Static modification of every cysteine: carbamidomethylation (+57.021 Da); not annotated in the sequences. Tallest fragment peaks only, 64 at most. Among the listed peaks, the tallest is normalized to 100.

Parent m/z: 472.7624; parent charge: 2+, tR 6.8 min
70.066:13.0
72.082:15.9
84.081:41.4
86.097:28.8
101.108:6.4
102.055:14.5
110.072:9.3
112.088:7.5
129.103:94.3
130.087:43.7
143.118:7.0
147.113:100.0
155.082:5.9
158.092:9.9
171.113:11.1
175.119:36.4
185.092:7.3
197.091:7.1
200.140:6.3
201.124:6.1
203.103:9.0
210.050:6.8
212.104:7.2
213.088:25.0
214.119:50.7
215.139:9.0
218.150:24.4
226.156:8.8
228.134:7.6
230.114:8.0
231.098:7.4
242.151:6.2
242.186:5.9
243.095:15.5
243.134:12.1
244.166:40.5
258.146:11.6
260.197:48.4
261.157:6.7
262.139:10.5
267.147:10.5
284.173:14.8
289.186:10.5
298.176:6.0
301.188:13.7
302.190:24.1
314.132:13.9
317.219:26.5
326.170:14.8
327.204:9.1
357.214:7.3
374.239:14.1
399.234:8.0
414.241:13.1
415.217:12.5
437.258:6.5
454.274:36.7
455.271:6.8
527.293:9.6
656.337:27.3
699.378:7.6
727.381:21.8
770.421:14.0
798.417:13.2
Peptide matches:
  RLEQEAAK, 98%
PTMs: none
Precursor error: +1.6 ppm
Intensity explained: 43%
Backbone bonds with an ion: 5 of 7
Precursor neutral mass: 943.510 Da
Annotation: 84.081 immonium K-NH3 | 86.097 immonium L/I | 101.108 immonium K | 102.055 immonium E | 112.088 immonium R-NH3 | 129.103 y1-H2O | 130.087 y1-NH3 | 147.113 y1 | 200.140 y2-H2O | 201.124 y2-NH3 | 218.150 y2 | 289.186 y3 | 399.234 b3 | 527.293 b4 | 656.337 b5 | 699.378 a6 | 727.381 b6 | 770.421 a7 | 798.417 b7

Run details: Organisms in this study: Caenorhabditis elegans and Homo sapiens. Proteins were digested with trypsin. Fragmentation was carried out by HCD, with Q Exactive HF as the instrument.